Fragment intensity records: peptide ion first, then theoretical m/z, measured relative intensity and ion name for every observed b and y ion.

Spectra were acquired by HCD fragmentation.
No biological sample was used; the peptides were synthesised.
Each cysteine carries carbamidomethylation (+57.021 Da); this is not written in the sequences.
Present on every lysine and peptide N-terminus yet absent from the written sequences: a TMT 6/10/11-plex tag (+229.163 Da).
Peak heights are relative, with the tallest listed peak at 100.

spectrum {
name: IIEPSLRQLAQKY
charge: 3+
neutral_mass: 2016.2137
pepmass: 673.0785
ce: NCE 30
              m/z    norm. int. (%)               Ion
-----------------------------------------------------
          585.381                67               b3+
          667.398                33               y3+
          716.927               100             y10++
          837.991                33             y12++
}

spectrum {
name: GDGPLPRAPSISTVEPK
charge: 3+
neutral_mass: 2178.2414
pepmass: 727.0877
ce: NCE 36
              m/z    norm. int. (%)               Ion
-----------------------------------------------------
          237.168                 3              y2++
          287.192                 4               b1+
          376.276                37               y1+
          402.219                59               b2+
          459.240                 8               b3+
          461.769                20              b7++
          473.328               100               y2+
          497.288                 7              b8++
          556.293                 2               b4+
          589.330                 4             b10++
          593.848                 1              y9++
          602.371                19               y3+
          629.366                 1             y10++
          645.872                 4             b11++
          669.377                33               b5+
          689.388                 9             b12++
          701.440                 9               y4+
          707.417                 3             y11++
          739.912                14             b13++
          755.943                 6             y12++
          766.430                 2               b6+
          789.446                14             b14++
          802.487                 9               y5+
          853.967                45             b15++
          861.012                 4             y14++
          889.519                74               y6+
          902.494                 8             b16++
          922.531                 3               b7+
          947.036                 3             y16++
          993.568                 3               b8+
         1089.635                 2               y8+
         1177.653                 3              b10+
         1186.688                11               y9+
         1257.725                 5              y10+
         1577.885                 2              b14+
         1706.927                 8              b15+
}

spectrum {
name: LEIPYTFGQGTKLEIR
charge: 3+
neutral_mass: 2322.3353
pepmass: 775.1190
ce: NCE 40
              m/z    norm. int. (%)               Ion
-----------------------------------------------------
          175.119                26               y1+
          288.203                33               y2+
          343.254                23               b1+
          417.246                 3               y3+
          444.297                18              y5++
          472.297               100               b2+
          494.821                 1              y6++
          523.332                 3              y7++
          530.330                 3               y4+
          585.381                63               b3+
          615.872                 4              y9++
          682.434                 4               b4+
          689.406                 5             y10++
          739.930                 5             y11++
          821.462                 3             y12++
          845.497                12               b5+
          869.988                23             y13++
          897.514                 2             b12++
          926.530                 3             y14++
          946.545                 6               b6+
          988.635                 2               y6+
          991.051                 2             y15++
         1018.577                 3             b14++
         1045.657                 8               y7+
         1075.119                 2             b15++
         1150.635                 2               b8+
         1173.715                 5               y8+
         1230.737                14               y9+
         1278.693                 2               b9+
         1377.805                 9              y10+
         1478.853                 6              y11+
         1641.916                 2              y12+
         1738.969                 9              y13+
}

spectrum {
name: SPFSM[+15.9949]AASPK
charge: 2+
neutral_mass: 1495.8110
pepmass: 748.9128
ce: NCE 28
              m/z    norm. int. (%)               Ion
-----------------------------------------------------
          317.202               100               b1+
          376.276                10               y1+
          468.755                 1              y7++
          473.328                86               y2+
          560.361                30               y3+
          561.323                 9               b3+
          590.815                44              y9++
          631.398                15               y4+
          648.355                 8               b4+
          702.435                14               y5+
          795.391                 3               b5+
          849.470                 2               y6+
          866.428                 3               b6+
          936.502                 3               y7+
          937.465                 5               b7+
         1024.497                 8               b8+
         1180.623                 7               y9+
}